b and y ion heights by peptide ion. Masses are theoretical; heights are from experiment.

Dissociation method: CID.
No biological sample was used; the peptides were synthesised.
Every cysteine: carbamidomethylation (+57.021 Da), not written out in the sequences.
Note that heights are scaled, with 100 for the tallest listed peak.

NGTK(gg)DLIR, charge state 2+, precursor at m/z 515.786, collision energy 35
172.072 3 b2
175.119 19 y1
258.132 1 b4++
273.119 7 b3
288.203 20 y2
372.188 2 b6++
379.730 9 y5++
401.287 32 y3
428.730 6 b7++
430.253 42 y6++
458.764 100 y7++
516.314 2 y4
630.284 9 b5
743.368 6 b6
758.452 17 y5
856.452 9 b7
859.500 2 y6

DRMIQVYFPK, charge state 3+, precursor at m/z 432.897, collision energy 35
136.571 3 b2++
147.113 5 y1
202.092 2 b3++
244.166 14 y2
258.634 5 b4++
272.135 2 b2
277.652 11 y4++
322.663 98 b5++
327.186 33 y5++
372.197 41 b6++
391.234 38 y3
403.176 17 b3
453.729 10 b7++
513.278 2 y8++
516.260 39 b4
527.263 3 b8++
554.297 72 y4
575.789 3 b9++
591.329 4 y9++
644.318 31 b5
653.366 100 y5
743.387 8 b6
781.424 7 y6

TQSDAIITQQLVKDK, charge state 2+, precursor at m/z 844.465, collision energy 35
262.140 13 y2
317.146 4 b3
390.235 18 y3
432.173 6 b4
489.303 19 y4
503.210 9 b5
536.822 7 y9++
593.364 3 y10++
602.387 12 y5
616.294 20 b6
628.882 18 y11++
686.396 18 y12++
713.899 19 b13++
729.378 44 b7
730.446 66 y6
771.412 8 b14++
793.941 8 y14++
830.425 7 b8
858.504 15 y7
958.484 7 b9
959.552 89 y8
1072.636 100 y9
1086.543 8 b10
1185.720 33 y10
1199.627 4 b11
1256.757 21 y11
1298.695 9 b12
1371.784 11 y12
1426.790 4 b13
1458.816 25 y13
1541.817 12 b14